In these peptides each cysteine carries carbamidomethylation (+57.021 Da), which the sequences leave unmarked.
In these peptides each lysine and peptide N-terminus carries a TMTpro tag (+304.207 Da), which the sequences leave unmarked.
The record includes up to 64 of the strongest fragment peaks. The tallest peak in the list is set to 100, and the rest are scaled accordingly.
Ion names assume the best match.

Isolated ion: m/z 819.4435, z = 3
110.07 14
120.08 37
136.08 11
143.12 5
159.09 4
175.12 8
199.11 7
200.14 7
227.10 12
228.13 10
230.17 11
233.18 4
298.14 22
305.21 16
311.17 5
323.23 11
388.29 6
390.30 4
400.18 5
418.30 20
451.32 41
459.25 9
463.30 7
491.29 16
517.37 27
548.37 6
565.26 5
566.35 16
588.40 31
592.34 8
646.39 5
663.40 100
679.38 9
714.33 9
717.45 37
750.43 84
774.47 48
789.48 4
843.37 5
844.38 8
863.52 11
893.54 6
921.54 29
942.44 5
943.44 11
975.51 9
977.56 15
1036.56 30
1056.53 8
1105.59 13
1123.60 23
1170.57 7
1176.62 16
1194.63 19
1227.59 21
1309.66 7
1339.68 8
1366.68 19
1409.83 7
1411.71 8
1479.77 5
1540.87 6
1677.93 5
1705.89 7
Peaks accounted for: y1 +K at 451.32, y2 +D at 566.35, y3 +P at 663.40, y4 +S at 750.43, y5 +I at 863.52, y6 +N at 977.56, b1 +L at 418.30, b2 +V at 517.37, b3 +A at 588.40, b4 +E at 717.45, b5 +G at 774.47, b6 +F at 921.54, b7 +D at 1036.56, b8 +S at 1123.60, b9 +A at 1194.63, b10 +N[Deamidated] at 1309.66, b11 +G at 1366.68, b12 +I at 1479.77, b8-18 at 1105.59, b9-18 at 1176.62, a1 at 390.30, a6 at 893.54, int(IN-28) at 200.14, int(IN) at 228.13, int(N[Deamidated]GIN) at 400.18, F immonium at 120.08, whole tag at 305.21
Top candidate: LVAEGFDSAN[Deamidated]GINISPDK (confident)
Molecular formula: C96[13C]14H176N22[15N]4O36
Calculated monoisotopic mass: 2455.3092 Da
Share of listed intensity explained: 68%
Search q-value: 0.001
Protein: Serum paraoxonase/arylesterase 2 (Pon2, Q6AXM8)
Position in protein: 214-231
Protein's organism: Rattus norvegicus
Precursor neutral mass: 2455.309 Da

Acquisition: Source species: Rattus norvegicus. The peptides result from digestion with trypsin. Note that the instrument was Q Exactive HF.